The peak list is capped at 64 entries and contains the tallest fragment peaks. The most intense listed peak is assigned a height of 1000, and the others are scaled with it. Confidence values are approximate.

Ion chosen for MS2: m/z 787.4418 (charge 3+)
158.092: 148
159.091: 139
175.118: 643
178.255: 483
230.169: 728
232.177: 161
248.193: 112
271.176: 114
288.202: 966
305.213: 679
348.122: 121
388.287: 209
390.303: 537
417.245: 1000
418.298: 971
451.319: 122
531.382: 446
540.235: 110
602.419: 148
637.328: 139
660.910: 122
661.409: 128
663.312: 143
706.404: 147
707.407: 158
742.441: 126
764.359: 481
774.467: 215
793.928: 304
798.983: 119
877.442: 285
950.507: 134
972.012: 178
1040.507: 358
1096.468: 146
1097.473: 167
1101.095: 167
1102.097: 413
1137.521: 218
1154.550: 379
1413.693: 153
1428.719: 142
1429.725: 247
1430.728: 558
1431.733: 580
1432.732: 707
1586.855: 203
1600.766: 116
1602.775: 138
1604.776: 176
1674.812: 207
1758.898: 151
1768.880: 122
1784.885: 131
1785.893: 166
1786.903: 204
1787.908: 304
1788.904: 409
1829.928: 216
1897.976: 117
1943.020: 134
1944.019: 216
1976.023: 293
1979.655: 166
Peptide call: [TMTpro]-ILAGDK[TMTpro]NYITMDELR (secure)
Mods: a TMTpro tag on the N-terminus and a TMTpro tag on K6; Chemical formula: C92[13C]14H176N22[15N]4O31S; Calculated mass: 2359.3067 Da; Precursor error: -1.3 ppm; Intensity explained: 54%; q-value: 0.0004; Precursor neutral mass: 2359.304 Da
Fragment annotation: 158.092 y1-NH3, 175.118 y1, 271.176 y2-NH3, 288.202 y2, 305.213 intact tag, 348.122 TMD internal, 390.303 a1, 417.245 y3, 418.298 b1, 531.382 b2, 602.419 b3, 660.910 b7++, 661.409 b7++ iso1, 663.312 y5, 742.441 b8++, 764.359 y6, 774.467 b5, 793.928 y10++, 798.983 b9++, 877.442 y7, 972.012 y14++, 1040.507 y8, 1137.521 y9-NH3, 1154.550 y9, 1586.855 y10, 1758.898 y12, 1829.928 y13, 1943.020 y14, 1944.019 y14 iso1

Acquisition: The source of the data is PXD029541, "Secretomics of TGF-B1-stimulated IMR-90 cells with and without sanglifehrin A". In terms of species, the sample is from Homo sapiens. Sample details: strain: IMR-90; material: lung fibroblast culture supernatant (secretome); method: TMT multiplexed, Orbitrap Fusion Lumos; extract: tryptic peptides. Protease used: trypsin.